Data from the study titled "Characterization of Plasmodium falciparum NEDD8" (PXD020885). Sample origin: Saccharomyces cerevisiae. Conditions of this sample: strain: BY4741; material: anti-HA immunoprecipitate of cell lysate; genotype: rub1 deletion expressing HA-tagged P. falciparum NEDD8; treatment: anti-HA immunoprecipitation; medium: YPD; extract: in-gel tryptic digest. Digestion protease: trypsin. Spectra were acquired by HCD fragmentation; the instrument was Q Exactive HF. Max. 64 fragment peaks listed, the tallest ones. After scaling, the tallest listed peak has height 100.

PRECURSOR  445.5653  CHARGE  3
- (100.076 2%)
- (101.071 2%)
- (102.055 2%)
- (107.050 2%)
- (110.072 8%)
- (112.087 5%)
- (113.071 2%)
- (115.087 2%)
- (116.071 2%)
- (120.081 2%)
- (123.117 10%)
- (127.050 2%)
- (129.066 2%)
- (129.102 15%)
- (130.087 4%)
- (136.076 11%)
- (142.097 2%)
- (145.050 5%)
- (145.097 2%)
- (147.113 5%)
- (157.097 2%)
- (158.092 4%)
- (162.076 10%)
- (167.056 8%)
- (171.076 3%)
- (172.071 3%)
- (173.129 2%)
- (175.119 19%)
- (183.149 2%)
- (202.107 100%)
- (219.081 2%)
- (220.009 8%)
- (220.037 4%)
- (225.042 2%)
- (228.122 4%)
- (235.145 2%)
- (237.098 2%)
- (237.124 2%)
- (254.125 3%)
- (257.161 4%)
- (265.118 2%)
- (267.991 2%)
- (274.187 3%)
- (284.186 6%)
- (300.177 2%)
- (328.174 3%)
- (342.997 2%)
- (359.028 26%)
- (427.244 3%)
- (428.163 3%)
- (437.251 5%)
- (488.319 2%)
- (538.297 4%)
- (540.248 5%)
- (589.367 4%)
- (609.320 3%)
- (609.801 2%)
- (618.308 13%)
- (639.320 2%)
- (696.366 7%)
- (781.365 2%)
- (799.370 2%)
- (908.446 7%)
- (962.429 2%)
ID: VGNRPDSATYVR
Conf.: 99%
Runners-up: -
Elemental formula: C56H91N19O19; Theoretical neutral mass: 1333.6739 Da; Bond coverage: 8 of 11; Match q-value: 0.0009; Observed mass: 1333.674 Da; Order not shown by the fragments: N3-R4, P5-D6, S7-A8
Interpreted peaks:
- (100.076 2%) = ?
- (101.071 2%) = ?
- (102.055 2%) = ?
- (107.050 2%) = ?
- (110.072 8%) = ?
- (112.087 5%) = imm(R-NH3)
- (113.071 2%) = ?
- (115.087 2%) = ?
- (116.071 2%) = ?
- (120.081 2%) = ?
- (123.117 10%) = ?
- (127.050 2%) = ?
- (129.066 2%) = ?
- (129.102 15%) = a2
- (130.087 4%) = ?
- (136.076 11%) = imm(Y)
- (142.097 2%) = ?
- (145.050 5%) = ?
- (145.097 2%) = ?
- (147.113 5%) = ?
- (157.097 2%) = b2
- (158.092 4%) = y1-NH3
- (162.076 10%) = ?
- (167.056 8%) = ?
- (171.076 3%) = ?
- (172.071 3%) = ?
- (173.129 2%) = ?
- (175.119 19%) = y1
- (183.149 2%) = ?
- (202.107 100%) = ?
- (219.081 2%) = ?
- (220.009 8%) = ?
- (220.037 4%) = ?
- (225.042 2%) = ?
- (228.122 4%) = ?
- (235.145 2%) = ?
- (237.098 2%) = ?
- (237.124 2%) = ?
- (254.125 3%) = ?
- (257.161 4%) = y2-NH3
- (265.118 2%) = ?
- (267.991 2%) = ?
- (274.187 3%) = y2
- (284.186 6%) = ?
- (300.177 2%) = ?
- (328.174 3%) = internal-GNR
- (342.997 2%) = ?
- (359.028 26%) = ?
- (427.244 3%) = b4
- (428.163 3%) = ?
- (437.251 5%) = y3
- (488.319 2%) = ?
- (538.297 4%) = y4
- (540.248 5%) = ?
- (589.367 4%) = ?
- (609.320 3%) = ?
- (609.801 2%) = y11-NH3²⁺
- (618.308 13%) = y11²⁺
- (639.320 2%) = b6
- (696.366 7%) = y6
- (781.365 2%) = ?
- (799.370 2%) = ?
- (908.446 7%) = y8
- (962.429 2%) = ?